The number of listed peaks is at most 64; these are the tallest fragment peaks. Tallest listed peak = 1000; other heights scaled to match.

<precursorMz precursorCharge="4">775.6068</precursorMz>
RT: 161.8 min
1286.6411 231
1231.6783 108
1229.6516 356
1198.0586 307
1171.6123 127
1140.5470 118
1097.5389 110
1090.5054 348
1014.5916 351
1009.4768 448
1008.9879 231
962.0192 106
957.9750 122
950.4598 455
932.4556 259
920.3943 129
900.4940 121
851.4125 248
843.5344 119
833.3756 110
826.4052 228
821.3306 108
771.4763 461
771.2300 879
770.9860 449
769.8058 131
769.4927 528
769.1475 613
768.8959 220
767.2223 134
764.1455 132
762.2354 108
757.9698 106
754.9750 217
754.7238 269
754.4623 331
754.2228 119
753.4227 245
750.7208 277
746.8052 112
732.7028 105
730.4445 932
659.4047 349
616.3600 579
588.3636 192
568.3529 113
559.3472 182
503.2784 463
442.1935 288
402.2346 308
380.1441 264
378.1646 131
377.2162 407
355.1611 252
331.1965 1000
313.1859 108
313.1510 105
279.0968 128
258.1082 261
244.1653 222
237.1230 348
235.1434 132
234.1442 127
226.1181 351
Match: SPQETYDVYCYVDHLDGDVFHLTAPSK (confidence 70%); alternatively SPQETYDVYCYVDHLDGDVFHITAPSK (confidence 30%)
The sequence fits with Ile and with Leu.
Observed mass: 3098.398 Da
Fragment assignments, taking the likeliest candidate: 234.1442: y2, 313.1510: b3, 313.1859: y3-H2O, 331.1965: y3, 355.1611: int PQE, 377.2162: y7²⁺, 378.1646: int YDV, 380.1441: int TYD, 402.2346: y4, 442.1935: b4, 503.2784: y5, 616.3600: y6, 753.4227: y7, 768.8959: y14²⁺, 821.3306: b7, 826.4052: y15²⁺, 900.4940: y8, 920.3943: b8, 1008.9879: y18²⁺, 1090.5054: y19²⁺, 1171.6123: y11, 1286.6411: y12

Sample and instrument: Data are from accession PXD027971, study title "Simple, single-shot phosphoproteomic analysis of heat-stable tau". Species in the dataset: Macaca mulatta and Rattus norvegicus. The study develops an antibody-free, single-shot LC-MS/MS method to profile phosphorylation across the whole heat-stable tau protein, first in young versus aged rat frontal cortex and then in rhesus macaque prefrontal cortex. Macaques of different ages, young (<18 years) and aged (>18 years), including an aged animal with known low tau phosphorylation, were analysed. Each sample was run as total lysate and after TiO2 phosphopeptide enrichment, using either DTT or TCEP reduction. Experimental condition: material: dorsolateral prefrontal cortex; time: 25.3 years of age; age group: aged; extract: heat-stable fraction, total lysate (unenriched). Protease used: trypsin. Instrument | Q Exactive.